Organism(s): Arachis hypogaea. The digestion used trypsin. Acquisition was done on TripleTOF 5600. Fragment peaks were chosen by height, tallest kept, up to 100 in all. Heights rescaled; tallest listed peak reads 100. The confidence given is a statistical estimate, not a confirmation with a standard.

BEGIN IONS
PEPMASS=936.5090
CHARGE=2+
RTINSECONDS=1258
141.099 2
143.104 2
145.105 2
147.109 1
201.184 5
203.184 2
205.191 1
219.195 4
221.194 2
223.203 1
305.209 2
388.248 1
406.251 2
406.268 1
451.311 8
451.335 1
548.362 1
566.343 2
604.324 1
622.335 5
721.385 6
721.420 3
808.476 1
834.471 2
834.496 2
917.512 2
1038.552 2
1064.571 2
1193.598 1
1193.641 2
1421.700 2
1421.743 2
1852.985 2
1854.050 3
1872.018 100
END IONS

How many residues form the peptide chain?
Residues: 11.

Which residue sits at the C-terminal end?
K, lysine.

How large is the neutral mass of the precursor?
M = (m/z − 1.00728) × 2 = 1871.003 Da.

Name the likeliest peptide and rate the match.
  [+304.2054]-TSEVITEELDK[+304.2054] (confidence 0.99)

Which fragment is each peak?
y1 (451.311) | b3 (622.335) | b10 (1421.743) | b8 (1193.641) | y2 (566.343) | b5 (834.496) | y6 (1038.552) | b6-H2O (917.512) | b7 (1064.571) | b1 (406.268) | b3-H2O (604.324) | y4 (808.476)